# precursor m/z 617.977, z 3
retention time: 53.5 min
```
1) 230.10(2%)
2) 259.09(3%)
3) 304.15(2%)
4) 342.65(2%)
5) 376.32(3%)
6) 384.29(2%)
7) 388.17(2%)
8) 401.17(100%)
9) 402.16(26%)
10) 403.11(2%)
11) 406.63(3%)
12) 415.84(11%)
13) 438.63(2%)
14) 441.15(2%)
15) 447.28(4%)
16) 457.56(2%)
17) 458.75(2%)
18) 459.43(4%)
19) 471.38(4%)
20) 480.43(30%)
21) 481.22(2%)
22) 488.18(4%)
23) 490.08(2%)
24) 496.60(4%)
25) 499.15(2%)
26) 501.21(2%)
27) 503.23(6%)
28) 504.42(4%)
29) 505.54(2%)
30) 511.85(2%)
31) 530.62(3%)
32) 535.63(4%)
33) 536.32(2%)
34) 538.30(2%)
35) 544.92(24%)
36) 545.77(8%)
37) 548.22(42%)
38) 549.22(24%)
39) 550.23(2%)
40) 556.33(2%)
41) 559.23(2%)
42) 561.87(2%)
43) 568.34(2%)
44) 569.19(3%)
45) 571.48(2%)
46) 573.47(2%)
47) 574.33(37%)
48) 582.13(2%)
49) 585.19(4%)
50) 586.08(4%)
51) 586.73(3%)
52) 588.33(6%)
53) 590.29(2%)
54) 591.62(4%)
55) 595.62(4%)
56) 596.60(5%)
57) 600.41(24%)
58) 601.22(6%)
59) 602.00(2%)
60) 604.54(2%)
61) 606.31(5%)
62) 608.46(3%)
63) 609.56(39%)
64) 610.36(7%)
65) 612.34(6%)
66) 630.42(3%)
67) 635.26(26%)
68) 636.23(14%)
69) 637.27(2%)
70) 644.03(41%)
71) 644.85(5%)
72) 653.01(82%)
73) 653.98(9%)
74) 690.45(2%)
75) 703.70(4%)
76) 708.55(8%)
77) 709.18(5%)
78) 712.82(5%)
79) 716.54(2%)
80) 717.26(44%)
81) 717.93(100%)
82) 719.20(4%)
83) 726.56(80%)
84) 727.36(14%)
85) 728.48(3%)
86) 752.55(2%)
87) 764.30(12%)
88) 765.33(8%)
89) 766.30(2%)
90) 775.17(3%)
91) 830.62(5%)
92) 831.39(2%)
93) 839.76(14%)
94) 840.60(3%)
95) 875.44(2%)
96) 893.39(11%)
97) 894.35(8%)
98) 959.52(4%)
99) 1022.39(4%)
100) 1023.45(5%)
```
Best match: K(+229.16)TEELEEESFPER
Estimated confidence: fairly confident, 95%
Chemical formula: C77[13C]4H127N18[15N]O30
Monoisotopic mass: 1850.9101 Da
Intensity explained: 58%
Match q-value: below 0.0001
Protein match: Thyroid hormone receptor-associated protein 3 (THRAP3, Q9Y2W1)
Residues: 486-498
Precursor neutral mass: 1850.909 Da
Order taken from the database: K1-E3
Marked peaks: 401.17 = y3, 653.01 = b9 2+, 726.56 = b10 2+, 717.26 = b4, 548.22 = y4, 644.03 = b9-H2O 2+, 609.56 = b8 2+, 480.43 = b6 2+, 402.16 = y3 13C, 635.26 = y5, 544.92 = b7 2+, 600.41 = b8-H2O 2+, 839.76 = b12 2+, 764.30 = y6, 415.84 = b5 2+, 893.39 = y7, 588.33 = b3, 959.52 = b6, 1022.39 = y8, 304.15 = y2

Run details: The sample is from Homo sapiens. Experimental condition: strain: SH-SY5Y; material: cell lysate; extract: streptavidin enrichment of probe-labelled proteins. Proteins were subjected to digestion with trypsin. Run on Orbitrap Fusion Lumos, fragmented with CID. Fragment masses are of low resolution, good to about 0.5 m/z.